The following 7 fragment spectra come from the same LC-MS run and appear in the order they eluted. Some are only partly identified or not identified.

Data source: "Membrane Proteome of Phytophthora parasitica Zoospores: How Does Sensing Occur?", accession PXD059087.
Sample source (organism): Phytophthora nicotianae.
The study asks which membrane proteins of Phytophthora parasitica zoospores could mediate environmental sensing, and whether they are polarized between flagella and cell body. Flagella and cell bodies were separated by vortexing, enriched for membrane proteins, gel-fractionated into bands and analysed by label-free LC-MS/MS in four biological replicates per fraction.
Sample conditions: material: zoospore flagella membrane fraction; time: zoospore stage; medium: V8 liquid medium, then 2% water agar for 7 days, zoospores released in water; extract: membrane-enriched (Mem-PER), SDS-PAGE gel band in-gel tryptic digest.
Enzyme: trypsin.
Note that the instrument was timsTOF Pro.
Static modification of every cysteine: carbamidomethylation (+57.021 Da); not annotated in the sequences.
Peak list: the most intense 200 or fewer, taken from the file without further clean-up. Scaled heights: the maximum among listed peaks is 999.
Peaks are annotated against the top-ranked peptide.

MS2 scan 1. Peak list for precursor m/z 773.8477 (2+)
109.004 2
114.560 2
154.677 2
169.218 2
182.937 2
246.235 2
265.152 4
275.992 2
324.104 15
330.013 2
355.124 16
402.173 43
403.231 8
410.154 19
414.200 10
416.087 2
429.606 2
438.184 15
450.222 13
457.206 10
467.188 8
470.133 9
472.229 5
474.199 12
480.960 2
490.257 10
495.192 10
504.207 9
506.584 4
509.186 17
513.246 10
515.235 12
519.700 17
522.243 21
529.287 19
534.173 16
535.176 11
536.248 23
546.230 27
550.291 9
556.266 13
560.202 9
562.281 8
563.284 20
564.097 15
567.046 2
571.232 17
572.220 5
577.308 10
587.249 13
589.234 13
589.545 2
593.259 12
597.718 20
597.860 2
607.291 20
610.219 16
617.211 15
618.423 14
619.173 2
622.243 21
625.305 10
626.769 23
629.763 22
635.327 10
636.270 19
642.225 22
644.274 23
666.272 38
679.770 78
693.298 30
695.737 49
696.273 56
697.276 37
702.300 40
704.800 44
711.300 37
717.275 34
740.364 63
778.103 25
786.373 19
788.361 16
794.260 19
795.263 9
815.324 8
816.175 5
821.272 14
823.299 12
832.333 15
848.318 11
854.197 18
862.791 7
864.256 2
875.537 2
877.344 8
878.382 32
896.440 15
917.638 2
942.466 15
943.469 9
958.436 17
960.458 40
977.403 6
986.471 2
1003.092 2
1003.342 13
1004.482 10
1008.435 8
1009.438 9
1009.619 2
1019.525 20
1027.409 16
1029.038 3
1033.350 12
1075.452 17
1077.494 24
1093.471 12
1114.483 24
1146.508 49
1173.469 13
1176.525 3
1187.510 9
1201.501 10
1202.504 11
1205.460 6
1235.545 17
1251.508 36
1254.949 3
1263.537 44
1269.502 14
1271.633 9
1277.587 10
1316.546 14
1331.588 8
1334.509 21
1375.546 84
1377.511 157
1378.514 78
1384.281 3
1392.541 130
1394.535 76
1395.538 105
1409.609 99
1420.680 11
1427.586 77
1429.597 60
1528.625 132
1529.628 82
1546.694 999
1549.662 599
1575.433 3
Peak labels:
y4 403.231
y5 490.257
b6 587.249
y6-H2O 635.327
b7 644.274
y7 740.364
b9-NH3 877.344
y9 960.458
y10 1075.452
y11 1146.508
b13-NH3 1269.502
y13 1331.588
precursor 1546.694
Leading candidate: QSGQADGYSYSAANK
Posterior probability: 0.90
Mods: none
Cleavages seen: 8 of 14
Taxon: Phytophthora nicotianae
Measured neutral mass: 1545.681 Da

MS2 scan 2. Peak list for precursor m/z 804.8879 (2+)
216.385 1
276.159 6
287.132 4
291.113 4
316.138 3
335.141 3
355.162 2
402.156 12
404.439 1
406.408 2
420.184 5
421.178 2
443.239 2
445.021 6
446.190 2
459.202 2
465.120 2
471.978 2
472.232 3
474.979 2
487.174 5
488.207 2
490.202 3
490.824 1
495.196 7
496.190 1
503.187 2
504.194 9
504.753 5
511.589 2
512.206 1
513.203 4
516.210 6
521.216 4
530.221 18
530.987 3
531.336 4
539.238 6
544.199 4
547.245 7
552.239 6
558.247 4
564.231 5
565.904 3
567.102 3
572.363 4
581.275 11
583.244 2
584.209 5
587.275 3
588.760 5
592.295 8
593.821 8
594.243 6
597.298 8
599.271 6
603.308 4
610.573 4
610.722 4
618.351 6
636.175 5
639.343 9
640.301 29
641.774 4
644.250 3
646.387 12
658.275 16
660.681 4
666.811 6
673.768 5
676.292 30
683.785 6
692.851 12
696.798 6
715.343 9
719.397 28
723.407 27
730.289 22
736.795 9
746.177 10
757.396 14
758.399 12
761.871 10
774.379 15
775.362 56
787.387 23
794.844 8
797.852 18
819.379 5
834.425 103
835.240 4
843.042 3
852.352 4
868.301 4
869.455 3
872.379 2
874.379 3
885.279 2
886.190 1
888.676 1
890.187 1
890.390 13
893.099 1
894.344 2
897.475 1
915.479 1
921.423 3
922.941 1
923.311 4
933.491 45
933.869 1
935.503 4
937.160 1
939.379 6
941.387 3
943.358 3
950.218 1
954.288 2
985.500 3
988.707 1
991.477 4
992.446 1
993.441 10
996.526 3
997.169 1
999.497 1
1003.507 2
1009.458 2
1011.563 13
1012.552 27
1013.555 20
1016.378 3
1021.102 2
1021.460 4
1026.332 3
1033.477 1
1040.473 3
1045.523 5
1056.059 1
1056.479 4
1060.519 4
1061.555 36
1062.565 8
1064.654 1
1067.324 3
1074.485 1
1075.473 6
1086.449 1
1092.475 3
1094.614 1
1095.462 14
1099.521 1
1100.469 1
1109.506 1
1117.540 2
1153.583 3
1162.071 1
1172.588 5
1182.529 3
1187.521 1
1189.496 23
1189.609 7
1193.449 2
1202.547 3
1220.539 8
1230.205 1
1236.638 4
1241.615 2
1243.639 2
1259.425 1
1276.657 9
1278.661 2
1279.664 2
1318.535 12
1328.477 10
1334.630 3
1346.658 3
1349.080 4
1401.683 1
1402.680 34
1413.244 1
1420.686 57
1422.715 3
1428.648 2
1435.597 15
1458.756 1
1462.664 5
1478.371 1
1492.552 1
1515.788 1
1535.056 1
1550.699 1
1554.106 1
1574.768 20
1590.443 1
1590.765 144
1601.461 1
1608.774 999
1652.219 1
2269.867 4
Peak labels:
y2 276.159
DTTQ internal 446.190
b6-H2O 530.221
y5 618.351
b7 676.292
y6 719.397
b8 775.362
y7 834.425
b9-H2O 872.379
b9 890.390
y8-H2O 915.479
y8 933.491
y9 1061.555
y9 M+1 1062.565
b11-H2O 1074.485
y10-NH3 1172.588
y10 1189.609
b12 1220.539
y12-NH3 1346.658
y13-H2O 1402.680
y13 1420.686
b14 1462.664
precursor 1608.774
Leading candidate: STGSSQQVDTTQIEK
Posterior probability: 0.90
Mods: none
Cleavages seen: 10 of 14
Measured neutral mass: 1607.761 Da

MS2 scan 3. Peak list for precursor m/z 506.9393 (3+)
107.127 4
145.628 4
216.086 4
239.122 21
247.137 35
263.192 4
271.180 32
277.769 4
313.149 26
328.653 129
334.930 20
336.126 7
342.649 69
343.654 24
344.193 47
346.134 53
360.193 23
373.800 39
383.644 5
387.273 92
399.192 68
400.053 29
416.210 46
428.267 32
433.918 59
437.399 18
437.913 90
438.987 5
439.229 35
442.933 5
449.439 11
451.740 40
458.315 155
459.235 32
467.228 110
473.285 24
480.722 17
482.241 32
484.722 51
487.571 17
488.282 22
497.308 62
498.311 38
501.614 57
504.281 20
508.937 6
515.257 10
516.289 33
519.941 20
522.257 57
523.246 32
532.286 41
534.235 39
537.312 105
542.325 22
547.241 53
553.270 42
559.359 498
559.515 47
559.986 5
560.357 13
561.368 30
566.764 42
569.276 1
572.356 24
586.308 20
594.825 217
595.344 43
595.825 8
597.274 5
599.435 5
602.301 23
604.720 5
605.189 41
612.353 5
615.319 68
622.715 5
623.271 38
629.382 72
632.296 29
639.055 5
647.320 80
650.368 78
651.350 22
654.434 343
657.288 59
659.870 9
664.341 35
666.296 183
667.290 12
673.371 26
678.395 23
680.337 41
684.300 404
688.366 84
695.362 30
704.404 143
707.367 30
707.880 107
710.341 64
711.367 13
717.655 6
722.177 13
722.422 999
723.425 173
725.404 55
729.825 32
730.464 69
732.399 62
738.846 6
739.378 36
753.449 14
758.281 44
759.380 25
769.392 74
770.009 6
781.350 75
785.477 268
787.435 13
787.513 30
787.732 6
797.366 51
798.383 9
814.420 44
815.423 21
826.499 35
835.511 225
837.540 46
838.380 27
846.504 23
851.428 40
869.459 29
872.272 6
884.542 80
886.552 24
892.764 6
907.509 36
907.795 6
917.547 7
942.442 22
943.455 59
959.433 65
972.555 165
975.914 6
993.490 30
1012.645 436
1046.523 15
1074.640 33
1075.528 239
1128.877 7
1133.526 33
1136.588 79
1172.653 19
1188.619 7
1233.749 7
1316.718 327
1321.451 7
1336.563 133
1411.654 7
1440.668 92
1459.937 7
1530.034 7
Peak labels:
y2-NH3 271.180
b3-H2O 313.149
b6++ 342.649
y3 387.273
b7++ 399.192
y4 458.315
DTHL internal 467.228
b8++ 480.722
KDTH internal 482.241
y9++ 537.312
y5-NH3 542.325
b5 547.241
y5 559.359
y5 M+1 560.357
b10++ 566.764
y10-NH3++ 586.308
y10++ 594.825
y11-NH3++ 650.368
b12-NH3++ 664.341
b6-H2O 666.296
b6 684.300
y6-H2O 704.404
y12-H2O++ 707.367
y12-NH3++ 707.880
y6 722.422
y6 M+1 723.425
a7 769.392
b7 797.366
y7 835.511
b8-H2O 942.442
y8 972.555
y10 1188.619
y11 1316.718
Leading candidate: SDKDTHLYTAVIR
Posterior probability: 0.99
Mods: none
Cleavages seen: 9 of 12
Measured neutral mass: 1517.796 Da

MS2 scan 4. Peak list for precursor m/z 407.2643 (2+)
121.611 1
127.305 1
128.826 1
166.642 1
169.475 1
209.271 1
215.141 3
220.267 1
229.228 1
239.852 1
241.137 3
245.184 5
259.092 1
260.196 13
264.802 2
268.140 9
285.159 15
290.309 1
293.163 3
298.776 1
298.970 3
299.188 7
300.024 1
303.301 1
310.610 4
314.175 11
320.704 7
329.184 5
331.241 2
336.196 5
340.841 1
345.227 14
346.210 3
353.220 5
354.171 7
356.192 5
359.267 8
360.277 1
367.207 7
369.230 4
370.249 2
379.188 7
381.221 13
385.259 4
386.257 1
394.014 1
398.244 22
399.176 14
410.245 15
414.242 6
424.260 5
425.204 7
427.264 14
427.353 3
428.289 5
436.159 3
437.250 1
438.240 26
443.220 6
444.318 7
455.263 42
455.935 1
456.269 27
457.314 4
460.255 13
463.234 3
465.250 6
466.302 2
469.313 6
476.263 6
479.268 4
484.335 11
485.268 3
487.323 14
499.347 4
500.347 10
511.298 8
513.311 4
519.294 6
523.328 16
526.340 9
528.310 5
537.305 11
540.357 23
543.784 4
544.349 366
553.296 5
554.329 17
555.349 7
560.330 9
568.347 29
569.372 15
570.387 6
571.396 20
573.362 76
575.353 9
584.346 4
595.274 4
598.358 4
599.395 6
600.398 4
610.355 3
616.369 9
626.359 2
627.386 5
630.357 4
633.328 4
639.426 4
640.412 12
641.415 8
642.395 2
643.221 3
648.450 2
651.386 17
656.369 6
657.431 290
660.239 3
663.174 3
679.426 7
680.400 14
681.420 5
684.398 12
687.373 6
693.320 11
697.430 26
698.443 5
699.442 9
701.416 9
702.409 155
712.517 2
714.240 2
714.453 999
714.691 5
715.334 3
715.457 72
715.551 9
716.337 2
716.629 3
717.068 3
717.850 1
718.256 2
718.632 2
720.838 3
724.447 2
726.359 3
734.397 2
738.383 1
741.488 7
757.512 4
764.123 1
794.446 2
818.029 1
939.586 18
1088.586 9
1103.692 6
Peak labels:
y2 260.196
GQV internal 285.159
y6-NH3++ 320.704
GLGQ internal 356.192
y3 359.267
LGQV internal 398.244
a5 427.264
b5-H2O 437.250
b5-NH3 438.240
b5 455.263
b5 M+1 456.269
y4-H2O 469.313
y4 487.323
a6 526.340
b6-NH3 537.305
y5 544.349
b6 554.329
y6-NH3 640.412
y6-NH3 M+1 641.415
y6 657.431
y7-NH3 697.430
y7 714.453
y7 M+1 715.457
Leading candidate: VGLGQVIK
Posterior probability: 0.99
Mods: none
Cleavages seen: 6 of 7
Measured neutral mass: 812.514 Da

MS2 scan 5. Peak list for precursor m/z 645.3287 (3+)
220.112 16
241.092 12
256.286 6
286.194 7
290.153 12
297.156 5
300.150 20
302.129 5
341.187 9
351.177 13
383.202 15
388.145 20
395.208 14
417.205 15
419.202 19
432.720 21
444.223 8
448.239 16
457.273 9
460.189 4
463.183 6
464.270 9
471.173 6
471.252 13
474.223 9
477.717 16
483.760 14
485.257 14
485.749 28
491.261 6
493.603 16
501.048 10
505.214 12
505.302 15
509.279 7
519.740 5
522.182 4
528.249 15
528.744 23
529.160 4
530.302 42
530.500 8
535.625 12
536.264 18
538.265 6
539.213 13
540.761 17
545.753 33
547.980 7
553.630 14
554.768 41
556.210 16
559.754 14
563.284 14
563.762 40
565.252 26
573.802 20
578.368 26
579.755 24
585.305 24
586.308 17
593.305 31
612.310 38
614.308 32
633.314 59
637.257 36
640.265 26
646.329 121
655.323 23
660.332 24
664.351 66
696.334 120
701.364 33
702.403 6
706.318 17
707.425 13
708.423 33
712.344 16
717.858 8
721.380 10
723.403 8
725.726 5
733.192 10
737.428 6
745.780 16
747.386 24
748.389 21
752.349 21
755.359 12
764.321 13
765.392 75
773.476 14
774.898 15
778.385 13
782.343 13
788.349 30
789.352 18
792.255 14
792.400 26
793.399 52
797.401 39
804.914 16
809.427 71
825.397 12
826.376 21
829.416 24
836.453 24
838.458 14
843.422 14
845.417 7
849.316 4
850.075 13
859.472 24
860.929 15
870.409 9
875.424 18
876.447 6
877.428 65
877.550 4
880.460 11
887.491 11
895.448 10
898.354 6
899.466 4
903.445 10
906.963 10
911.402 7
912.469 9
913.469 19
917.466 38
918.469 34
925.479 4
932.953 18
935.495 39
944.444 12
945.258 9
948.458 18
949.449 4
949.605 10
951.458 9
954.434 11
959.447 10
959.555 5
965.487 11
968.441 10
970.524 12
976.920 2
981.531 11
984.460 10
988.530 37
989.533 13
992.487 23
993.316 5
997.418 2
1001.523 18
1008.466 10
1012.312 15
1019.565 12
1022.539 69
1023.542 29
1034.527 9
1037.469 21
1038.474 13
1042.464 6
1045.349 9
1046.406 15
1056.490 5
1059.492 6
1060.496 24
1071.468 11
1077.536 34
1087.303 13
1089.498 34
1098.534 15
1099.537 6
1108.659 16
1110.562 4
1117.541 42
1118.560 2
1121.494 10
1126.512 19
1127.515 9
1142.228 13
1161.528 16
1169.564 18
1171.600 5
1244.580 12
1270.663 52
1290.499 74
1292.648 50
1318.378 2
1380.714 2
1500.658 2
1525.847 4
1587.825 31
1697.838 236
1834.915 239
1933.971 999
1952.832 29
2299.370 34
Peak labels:
b5++ 297.156
b3 351.177
b7++ 383.202
FGEE internal 463.183
b4 464.270
b10-H2O++ 540.761
y5 578.368
y10++ 585.305
b5 593.305
y16+++ 612.310
b6 664.351
y6 707.425
b7-H2O 747.386
b7-H2O M+1 748.389
b13++ 752.349
b7 765.392
y14++ 792.400
y7 836.453
b8-NH3 895.448
b8 912.469
y8-NH3 948.458
b9-H2O 951.458
y8 965.487
y9 1022.539
y9 M+1 1023.542
b10 1098.534
b10 M+1 1099.537
y10 1169.564
y15 1697.838
y16 1834.915
precursor 1933.971
Leading candidate: VHNIEATFGEEEFVGKK
Posterior probability: 0.99
Mods: none
Cleavages seen: 13 of 16
Measured neutral mass: 1932.964 Da

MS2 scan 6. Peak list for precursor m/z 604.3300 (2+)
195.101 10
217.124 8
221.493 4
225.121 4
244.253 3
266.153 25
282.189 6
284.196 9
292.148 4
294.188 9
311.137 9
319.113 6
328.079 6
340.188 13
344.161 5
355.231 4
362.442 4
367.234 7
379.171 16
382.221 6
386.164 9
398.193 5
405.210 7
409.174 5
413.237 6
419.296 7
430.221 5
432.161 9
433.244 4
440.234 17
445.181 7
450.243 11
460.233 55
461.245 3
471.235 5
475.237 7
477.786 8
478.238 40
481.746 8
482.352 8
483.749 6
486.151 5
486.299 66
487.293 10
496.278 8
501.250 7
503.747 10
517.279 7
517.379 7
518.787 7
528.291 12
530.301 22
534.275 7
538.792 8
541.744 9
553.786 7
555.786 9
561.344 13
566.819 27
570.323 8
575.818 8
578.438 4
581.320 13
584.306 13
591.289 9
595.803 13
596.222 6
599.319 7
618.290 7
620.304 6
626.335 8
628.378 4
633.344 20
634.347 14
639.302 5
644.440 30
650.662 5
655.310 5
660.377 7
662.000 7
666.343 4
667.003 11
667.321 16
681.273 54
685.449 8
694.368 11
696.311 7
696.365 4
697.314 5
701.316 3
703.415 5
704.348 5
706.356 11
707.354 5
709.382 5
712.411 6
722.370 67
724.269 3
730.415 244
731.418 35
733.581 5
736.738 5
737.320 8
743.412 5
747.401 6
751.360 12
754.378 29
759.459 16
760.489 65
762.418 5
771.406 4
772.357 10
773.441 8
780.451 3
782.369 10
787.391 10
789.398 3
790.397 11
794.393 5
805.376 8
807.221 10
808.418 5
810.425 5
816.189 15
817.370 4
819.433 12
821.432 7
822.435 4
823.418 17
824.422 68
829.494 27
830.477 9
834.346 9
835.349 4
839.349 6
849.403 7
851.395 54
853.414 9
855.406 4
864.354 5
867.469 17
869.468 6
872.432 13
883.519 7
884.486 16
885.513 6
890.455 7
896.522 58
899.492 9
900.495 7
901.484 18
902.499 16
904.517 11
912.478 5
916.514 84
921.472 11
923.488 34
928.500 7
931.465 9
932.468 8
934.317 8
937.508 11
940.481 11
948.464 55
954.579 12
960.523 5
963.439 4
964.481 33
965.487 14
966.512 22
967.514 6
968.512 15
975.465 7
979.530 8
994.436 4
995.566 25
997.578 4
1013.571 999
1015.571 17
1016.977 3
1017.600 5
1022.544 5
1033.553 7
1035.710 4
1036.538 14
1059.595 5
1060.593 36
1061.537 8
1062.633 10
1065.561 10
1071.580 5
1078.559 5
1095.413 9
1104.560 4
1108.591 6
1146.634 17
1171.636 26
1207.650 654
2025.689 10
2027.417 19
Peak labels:
PEL internal 340.188
b4 379.171
y8-NH3++ 450.243
b5-H2O 460.233
b5 478.238
y4 486.299
y10-H2O++ 566.819
y10++ 575.818
PFPEL internal 584.306
precursor-NH3++ 595.803
a7 694.368
b7-H2O 704.348
y6-H2O 712.411
b7 722.370
y6 730.415
y6 M+1 731.418
b8 819.433
y7 829.494
y8-NH3 899.492
y8-NH3 M+1 900.495
y8 916.514
b9 948.464
y9-H2O 995.566
y9 1013.571
a10 1033.553
b10 1061.537
precursor 1207.650
Leading candidate: GHPSVPFPELK
Posterior probability: 0.99
Mods: none
Cleavages seen: 9 of 10
Measured neutral mass: 1206.645 Da
Likely interfering peptide: FYHDLITAVK, charge 2, m/z 603.83; its peaks: y6 644.440, y7 759.459, b6 789.398, y8 896.522, y9 1059.595

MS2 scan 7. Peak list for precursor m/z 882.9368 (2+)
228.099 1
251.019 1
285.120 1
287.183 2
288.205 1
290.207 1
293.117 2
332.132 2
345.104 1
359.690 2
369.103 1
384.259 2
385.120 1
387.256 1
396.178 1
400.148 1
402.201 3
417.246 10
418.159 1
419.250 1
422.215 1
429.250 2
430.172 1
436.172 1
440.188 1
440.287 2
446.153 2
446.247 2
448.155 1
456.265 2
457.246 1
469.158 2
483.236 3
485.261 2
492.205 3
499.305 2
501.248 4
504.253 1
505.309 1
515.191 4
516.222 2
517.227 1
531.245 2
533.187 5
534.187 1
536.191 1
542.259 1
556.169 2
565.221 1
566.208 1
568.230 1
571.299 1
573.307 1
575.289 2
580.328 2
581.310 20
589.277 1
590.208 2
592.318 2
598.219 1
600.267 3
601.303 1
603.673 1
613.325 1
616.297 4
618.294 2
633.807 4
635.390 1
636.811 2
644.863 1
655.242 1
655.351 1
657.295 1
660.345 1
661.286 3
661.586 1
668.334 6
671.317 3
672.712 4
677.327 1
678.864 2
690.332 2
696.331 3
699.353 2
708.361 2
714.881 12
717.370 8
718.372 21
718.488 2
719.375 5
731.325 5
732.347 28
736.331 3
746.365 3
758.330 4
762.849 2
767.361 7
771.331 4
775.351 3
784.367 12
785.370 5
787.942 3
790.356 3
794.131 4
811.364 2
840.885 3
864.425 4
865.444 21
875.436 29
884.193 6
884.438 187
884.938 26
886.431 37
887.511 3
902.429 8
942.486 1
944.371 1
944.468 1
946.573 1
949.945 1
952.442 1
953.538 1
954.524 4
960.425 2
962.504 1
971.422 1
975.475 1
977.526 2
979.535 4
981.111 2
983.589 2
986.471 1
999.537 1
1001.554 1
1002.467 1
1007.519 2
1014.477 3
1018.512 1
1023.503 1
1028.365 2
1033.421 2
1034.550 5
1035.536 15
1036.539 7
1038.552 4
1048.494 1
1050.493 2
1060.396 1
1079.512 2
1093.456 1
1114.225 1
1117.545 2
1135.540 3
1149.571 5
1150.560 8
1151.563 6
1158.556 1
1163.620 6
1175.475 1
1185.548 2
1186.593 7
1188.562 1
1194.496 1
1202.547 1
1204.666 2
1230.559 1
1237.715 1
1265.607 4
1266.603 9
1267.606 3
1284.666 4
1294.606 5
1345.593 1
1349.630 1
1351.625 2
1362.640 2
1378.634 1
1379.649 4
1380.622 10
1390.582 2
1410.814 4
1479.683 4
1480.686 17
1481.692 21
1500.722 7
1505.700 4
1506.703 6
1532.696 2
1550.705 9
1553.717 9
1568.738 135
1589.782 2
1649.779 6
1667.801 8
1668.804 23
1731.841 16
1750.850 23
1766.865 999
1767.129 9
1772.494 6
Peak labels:
y2 288.205
y3 417.246
y9++ 575.289
b6 616.297
y5-H2O 699.353
y5 717.370
b7 731.325
y13-NH3++ 775.351
y6 864.425
y7 977.526
y8 1034.550
b10 1048.494
y9 1149.571
b11 1185.548
y11 1378.634
y12 1479.683
Leading candidate: VVSTNDDGLFHYEIR
Posterior probability: 0.60
Measured neutral mass: 1763.859 Da